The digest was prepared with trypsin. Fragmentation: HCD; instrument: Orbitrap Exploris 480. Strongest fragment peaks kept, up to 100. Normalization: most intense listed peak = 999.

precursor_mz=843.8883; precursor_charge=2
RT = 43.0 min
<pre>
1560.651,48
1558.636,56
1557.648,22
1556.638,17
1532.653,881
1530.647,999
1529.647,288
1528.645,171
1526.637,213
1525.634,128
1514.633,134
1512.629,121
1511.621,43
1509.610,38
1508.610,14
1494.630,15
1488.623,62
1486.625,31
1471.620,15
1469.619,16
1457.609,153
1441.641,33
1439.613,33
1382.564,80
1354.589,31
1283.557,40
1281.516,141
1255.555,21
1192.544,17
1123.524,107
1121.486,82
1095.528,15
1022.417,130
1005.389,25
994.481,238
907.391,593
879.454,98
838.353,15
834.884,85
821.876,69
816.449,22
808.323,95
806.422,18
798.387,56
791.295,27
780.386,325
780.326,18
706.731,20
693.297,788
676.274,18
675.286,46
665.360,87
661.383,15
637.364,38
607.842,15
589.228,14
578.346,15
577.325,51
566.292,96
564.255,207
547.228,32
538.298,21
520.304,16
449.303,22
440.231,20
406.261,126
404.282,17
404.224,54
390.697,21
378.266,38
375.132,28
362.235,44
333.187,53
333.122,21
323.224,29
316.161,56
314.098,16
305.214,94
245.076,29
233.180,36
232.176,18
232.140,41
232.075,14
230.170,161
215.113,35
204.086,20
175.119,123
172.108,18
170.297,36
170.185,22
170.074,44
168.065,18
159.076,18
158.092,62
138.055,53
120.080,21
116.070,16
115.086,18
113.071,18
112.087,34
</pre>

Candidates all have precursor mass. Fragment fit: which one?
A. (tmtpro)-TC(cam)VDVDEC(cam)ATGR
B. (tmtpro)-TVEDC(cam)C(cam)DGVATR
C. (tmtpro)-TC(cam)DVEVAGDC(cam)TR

It's A: (tmtpro)-TC(cam)VDVDEC(cam)ATGR. b and y ion matches: 20 for A, 3 for B and 7 for C.

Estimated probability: 99%
Identified fragments: y1 at 175.119, y2 at 232.140, y3 at 333.187, y4 at 404.224, y5 at 564.255, y6 at 693.297, y7 at 808.323, y8 at 907.391, y9 at 1022.417, y10 at 1121.486, y11 at 1281.516, b1 at 406.261, b2 at 566.292, b3 at 665.360, b4 at 780.386, b5 at 879.454, b6 at 994.481, b7 at 1123.524, b8 at 1283.557, b9 at 1354.589, y1-NH3 at 158.092, y2-NH3 at 215.113, y3-NH3 at 316.161, y5-NH3 at 547.228, y6-H2O at 675.286, y6-NH3 at 676.274, y7-NH3 at 791.295, y9-NH3 at 1005.389, a1 at 378.266, a2 at 538.298, a3 at 637.364, a7 at 1095.528, a8 at 1255.555, precursor-H2O++ at 834.884, TG internal at 159.076, C(cam)A internal at 232.075, DE internal at 245.076, C(cam)AT internal at 333.122, C(cam)VD internal at 375.132, imm R-NH3 at 112.087, whole tag at 305.214